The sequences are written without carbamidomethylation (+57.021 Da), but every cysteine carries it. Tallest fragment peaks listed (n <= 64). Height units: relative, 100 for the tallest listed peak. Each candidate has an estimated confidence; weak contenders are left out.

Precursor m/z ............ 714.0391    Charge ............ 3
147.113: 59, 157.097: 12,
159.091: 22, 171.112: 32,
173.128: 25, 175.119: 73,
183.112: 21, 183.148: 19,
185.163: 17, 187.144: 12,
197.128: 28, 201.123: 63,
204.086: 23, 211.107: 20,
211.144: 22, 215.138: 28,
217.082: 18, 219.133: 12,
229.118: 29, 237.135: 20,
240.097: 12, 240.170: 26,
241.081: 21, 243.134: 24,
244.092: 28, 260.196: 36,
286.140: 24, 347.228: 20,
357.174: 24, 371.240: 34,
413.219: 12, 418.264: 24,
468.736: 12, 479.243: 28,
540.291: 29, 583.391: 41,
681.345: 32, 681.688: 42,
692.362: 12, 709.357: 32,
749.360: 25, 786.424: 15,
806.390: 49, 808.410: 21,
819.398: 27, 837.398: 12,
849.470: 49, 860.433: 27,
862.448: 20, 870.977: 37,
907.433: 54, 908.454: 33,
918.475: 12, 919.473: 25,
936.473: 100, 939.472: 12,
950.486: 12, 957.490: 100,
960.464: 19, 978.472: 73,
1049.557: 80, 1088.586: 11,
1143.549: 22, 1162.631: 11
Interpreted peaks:
147.113 y1 +K
260.196 y2 +I
347.228 y3 +S
418.264 y4 +A
749.360 y7 +SED
806.390 y8 +G
907.433 y9 +T
978.472 y10 +A
157.097 b2 +VG
540.291 b5 +VFH
808.410 b8 +PNG
936.473 b9 +Q
468.736 b9^2
1049.557 b10 +L
1162.631 b11 +I
201.123 y4-17^2
960.464 y10-18
860.433 y17-18^2
Matches:
- VGVFHPNGQLIATGSEDASIK: near certain, 99%
Modifications: none | Theoretical neutral mass: 2139.0960 Da | Explained intensity: 37% | Bonds covered: 13 of 20 | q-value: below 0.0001 | Protein: Cleavage stimulation factor 50 kDa subunit (DPMN_159222, A0A9D4ENV2) | Protein positions: 108-128 | Neutral mass: 2139.095 Da | Order not fixed by the main ion series: V1-G2, V3-H5, P6-G8, S15-D17

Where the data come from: In terms of species, the sample is from Dreissena polymorpha. Proteolysis: trypsin. Instrument for these spectra: Q Exactive.